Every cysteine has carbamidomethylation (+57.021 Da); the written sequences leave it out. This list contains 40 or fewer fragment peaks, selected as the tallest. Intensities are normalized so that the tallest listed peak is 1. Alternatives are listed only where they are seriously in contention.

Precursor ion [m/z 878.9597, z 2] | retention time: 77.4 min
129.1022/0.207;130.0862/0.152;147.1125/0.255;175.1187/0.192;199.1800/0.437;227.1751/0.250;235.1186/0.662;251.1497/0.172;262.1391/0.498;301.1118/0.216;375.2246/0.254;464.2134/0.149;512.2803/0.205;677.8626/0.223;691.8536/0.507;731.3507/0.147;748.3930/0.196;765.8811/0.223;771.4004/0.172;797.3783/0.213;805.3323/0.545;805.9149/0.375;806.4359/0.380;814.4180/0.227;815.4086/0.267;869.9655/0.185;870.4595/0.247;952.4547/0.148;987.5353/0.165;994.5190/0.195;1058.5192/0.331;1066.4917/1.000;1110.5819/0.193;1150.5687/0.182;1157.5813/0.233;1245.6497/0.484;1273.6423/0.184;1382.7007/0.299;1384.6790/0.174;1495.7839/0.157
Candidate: LIEQYALREEHIDK
Reliability: 0.99
Modified residues: none; Chemical formula: C78H125N21O25; Precursor error: -6.1 ppm; Protein: Gamma-taxilin (TXLNG, Q9NUQ3); Residues: 279-292; Species: Homo sapiens; Neutral mass: 1755.905 Da
Ion assignments: 147.1125 is y(1); 262.1391 is y(2); 375.2246 is y(3); 512.2803 is y(4); 1110.5819 is y(9); 1273.6423 is y(10); 765.8811 is y(12)^2; 227.1751 is b(2); 1245.6497 is b(10); 1382.7007 is b(11); 691.8536 is b(11)^2; 1495.7839 is b(12); 748.3930 is b(12)^2; 805.9149 is b(13)^2; 129.1022 is y(1)-H2O; 130.0862 is y(1)-NH3; 1384.6790 is y(11)-NH3; 199.1800 is a(2); 869.9655 is p-H2O^2; 870.4595 is p-NH3^2; 251.1497 is int. HI

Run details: The sample was taken from Homo sapiens. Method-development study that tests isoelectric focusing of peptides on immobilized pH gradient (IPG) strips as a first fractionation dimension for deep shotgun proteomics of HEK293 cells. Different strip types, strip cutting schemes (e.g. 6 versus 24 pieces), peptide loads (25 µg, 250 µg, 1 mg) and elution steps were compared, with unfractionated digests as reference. Sample details: run type: fraction series; strain: HEK293; material: cells; dose: 250 µg peptide; fraction: 03. Protein cleavage by trypsin. Precursor fragmentation: HCD.